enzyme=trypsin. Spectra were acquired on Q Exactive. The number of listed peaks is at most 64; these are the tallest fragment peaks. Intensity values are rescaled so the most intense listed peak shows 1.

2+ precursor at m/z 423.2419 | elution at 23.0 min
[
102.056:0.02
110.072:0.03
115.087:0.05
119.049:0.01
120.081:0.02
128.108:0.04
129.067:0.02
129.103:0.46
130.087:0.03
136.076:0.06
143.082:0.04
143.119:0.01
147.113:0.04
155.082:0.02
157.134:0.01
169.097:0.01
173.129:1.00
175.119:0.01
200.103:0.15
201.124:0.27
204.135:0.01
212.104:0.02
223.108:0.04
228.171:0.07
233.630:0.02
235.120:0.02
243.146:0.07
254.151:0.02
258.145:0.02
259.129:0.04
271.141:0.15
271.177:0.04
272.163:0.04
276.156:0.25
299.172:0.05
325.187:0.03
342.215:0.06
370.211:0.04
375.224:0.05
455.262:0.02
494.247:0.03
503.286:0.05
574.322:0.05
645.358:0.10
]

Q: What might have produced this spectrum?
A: SLAAGAVKE
Reliability: 0.99

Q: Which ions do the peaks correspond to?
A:
y2 +KE	276.156
y3 +V	375.224
y5 +GA	503.286
y6 +A	574.322
y7 +A	645.358
b2 +SL	201.124
b3 +A	272.163
y2-H2O	258.145
y2-NH3	259.129
b3-H2O	254.151
b4-H2O	325.187
a2	173.129
int(AA-CO)	115.087
int(AG)	129.067
int(AA)	143.082
int(AAG)	200.103
int(VK)	228.171
int(AAGA)	271.141
int(AGAV)	299.172
imm(E)	102.056